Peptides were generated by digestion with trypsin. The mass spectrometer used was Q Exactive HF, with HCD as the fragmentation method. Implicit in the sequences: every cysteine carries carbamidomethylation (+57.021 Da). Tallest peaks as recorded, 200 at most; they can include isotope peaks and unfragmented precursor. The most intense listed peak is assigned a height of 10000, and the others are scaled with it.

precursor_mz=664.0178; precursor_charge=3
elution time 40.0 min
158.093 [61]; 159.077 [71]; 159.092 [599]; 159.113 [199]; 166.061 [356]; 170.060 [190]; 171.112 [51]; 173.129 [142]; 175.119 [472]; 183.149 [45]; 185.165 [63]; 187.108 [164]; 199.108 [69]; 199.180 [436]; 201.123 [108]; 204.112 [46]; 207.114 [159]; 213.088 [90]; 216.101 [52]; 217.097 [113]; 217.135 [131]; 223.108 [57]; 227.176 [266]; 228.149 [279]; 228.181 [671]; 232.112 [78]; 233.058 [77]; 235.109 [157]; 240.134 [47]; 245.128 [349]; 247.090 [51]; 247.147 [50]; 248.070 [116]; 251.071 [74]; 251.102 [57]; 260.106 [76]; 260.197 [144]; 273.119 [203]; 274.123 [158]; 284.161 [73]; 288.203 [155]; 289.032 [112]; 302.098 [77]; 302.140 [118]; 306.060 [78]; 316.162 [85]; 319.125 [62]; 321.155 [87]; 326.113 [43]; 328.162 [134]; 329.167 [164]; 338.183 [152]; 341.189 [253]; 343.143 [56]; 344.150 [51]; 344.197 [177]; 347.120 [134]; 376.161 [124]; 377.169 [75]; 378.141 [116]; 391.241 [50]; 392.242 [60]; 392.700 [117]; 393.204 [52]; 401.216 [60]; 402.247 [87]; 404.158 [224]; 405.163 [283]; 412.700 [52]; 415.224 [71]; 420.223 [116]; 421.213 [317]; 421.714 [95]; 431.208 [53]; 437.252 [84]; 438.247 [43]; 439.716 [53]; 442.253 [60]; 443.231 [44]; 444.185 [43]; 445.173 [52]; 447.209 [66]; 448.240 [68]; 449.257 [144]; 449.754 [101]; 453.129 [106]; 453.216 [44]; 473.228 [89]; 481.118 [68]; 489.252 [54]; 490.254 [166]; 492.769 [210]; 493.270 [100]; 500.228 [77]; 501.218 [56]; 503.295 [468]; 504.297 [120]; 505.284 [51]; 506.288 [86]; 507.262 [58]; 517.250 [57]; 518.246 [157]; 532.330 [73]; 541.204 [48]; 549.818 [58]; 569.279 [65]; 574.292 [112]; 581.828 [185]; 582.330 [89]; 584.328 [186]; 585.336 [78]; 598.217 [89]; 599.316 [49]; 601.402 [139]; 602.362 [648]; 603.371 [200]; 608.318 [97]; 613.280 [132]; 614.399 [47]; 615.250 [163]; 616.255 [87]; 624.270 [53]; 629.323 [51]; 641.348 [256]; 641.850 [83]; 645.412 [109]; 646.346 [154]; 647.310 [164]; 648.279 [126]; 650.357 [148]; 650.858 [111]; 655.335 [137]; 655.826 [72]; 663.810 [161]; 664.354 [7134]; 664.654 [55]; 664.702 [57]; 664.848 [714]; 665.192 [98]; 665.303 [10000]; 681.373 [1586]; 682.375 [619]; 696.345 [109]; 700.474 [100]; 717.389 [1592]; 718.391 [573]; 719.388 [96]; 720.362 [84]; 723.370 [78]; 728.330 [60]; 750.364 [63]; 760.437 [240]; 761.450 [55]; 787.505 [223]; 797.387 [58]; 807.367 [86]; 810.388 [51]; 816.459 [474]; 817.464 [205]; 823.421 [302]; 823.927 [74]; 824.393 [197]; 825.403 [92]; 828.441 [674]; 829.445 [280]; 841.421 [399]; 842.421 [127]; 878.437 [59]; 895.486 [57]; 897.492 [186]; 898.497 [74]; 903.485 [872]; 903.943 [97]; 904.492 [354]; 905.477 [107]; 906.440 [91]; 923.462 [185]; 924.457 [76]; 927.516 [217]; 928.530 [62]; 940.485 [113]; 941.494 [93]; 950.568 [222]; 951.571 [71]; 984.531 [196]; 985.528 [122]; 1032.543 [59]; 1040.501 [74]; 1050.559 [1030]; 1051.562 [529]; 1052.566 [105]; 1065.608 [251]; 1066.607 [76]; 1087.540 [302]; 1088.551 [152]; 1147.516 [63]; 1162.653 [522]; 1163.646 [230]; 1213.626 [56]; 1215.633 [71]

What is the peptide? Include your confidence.
ILSQNNNGVFSVDVTNLR
Match probability: 0.99

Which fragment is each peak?
158.093 [y1-NH3], 175.119 [y1], 199.180 [a2], 227.176 [b2], 288.203 [y2], 402.247 [y3], 444.185 [internal SQNN], 503.295 [y4], 504.297 [y4 M+1], 602.362 [y5], 603.371 [y5 M+1], 717.389 [y6], 718.391 [y6 M+1], 719.388 [y6 M+2], 816.459 [y7], 817.464 [y7 M+1], 824.393 [b8-NH3], 825.403 [b8-NH3 M+1], 841.421 [b8], 842.421 [b8 M+1], 903.485 [y8], 904.492 [y8 M+1], 923.462 [b9-NH3], 940.485 [b9], 941.494 [b9 M+1], 1032.543 [y9-H2O], 1050.559 [y9], 1051.562 [y9 M+1], 1052.566 [y9 M+2]

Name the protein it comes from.
Polymeric immunoglobulin receptor (PIGR, A0A9L0T780), residues 398 to 415.